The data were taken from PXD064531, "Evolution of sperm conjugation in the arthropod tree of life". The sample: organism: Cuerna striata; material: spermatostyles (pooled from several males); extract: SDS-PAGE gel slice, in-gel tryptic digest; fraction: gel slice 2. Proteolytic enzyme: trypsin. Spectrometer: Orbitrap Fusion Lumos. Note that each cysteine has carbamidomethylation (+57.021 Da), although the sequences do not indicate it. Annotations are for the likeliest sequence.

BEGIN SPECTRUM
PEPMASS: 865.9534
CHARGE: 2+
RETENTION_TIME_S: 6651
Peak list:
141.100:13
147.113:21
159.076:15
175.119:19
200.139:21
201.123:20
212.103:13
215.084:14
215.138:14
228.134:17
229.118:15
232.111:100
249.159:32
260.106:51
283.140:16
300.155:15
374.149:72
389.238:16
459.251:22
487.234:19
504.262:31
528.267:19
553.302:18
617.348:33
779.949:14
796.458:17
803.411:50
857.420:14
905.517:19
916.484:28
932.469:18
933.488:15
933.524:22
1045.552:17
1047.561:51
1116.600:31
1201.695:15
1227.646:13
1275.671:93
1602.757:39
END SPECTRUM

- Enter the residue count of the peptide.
  Residue count: 15.

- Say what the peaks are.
  y1+: 147.11
internal-NL-CO: 200.14
internal-SL: 201.12
internal-NL: 228.13
internal-DI: 229.12
a2+: 232.11
b2+: 260.11
internal-IAD: 300.16
b3+: 374.15
y3+: 389.24
b4+: 487.23
y4+: 504.26
y5+: 617.35
y7+: 803.41
y8+: 916.48
y10+: 1116.60
b11+: 1227.65

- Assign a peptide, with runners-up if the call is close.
  CVNLQSLIADIDLEK (99%)

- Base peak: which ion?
  Ion a2+ is the peak at m/z 232.111: the first 2 residues (CV), charge 1+, minus CO.

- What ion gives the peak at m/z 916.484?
  The peak at m/z 916.484 belongs to y8+, i.e. the last 8 residues (IADIDLEK), charge 1+.

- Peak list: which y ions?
  y1, y3, y4, y5, y7, y8 and y10.

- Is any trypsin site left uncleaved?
  None present.